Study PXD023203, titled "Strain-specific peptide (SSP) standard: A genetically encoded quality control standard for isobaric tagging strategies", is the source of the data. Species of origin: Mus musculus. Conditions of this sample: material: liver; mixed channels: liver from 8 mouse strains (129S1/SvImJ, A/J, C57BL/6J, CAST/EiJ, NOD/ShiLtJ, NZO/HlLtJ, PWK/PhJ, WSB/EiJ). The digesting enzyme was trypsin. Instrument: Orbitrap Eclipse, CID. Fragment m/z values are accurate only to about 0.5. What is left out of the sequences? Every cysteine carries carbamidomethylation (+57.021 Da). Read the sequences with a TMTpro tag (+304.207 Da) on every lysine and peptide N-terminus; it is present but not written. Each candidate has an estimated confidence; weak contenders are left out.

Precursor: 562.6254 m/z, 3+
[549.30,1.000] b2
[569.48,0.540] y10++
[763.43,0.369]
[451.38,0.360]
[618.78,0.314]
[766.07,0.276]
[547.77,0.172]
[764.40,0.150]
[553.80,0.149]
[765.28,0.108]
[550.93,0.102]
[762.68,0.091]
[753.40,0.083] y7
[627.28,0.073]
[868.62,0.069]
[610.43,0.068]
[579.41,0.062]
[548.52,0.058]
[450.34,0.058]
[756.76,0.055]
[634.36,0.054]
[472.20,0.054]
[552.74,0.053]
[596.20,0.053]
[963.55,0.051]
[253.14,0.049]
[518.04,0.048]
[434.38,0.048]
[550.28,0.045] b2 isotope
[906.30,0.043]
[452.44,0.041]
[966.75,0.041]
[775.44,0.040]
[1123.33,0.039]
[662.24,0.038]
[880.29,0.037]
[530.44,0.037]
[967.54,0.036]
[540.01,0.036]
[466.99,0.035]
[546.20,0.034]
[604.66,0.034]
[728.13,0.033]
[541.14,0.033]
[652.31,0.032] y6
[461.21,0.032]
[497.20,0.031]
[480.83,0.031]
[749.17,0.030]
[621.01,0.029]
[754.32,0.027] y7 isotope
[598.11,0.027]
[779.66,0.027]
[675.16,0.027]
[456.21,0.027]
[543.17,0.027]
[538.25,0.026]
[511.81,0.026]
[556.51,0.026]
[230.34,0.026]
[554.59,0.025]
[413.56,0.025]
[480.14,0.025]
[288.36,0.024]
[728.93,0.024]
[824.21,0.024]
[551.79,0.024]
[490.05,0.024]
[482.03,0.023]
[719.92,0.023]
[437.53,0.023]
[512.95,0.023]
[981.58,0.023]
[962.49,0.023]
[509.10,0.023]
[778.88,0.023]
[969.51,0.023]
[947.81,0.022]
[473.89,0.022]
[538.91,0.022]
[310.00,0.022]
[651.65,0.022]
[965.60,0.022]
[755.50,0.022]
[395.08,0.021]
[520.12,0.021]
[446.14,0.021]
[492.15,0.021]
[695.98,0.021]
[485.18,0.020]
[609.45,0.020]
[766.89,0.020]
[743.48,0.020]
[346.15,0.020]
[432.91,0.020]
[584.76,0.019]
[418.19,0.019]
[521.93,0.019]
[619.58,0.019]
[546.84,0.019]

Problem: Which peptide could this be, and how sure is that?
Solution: EDLRDTFAAMGR
Estimated confidence: secure, 99%
Alternatives: none close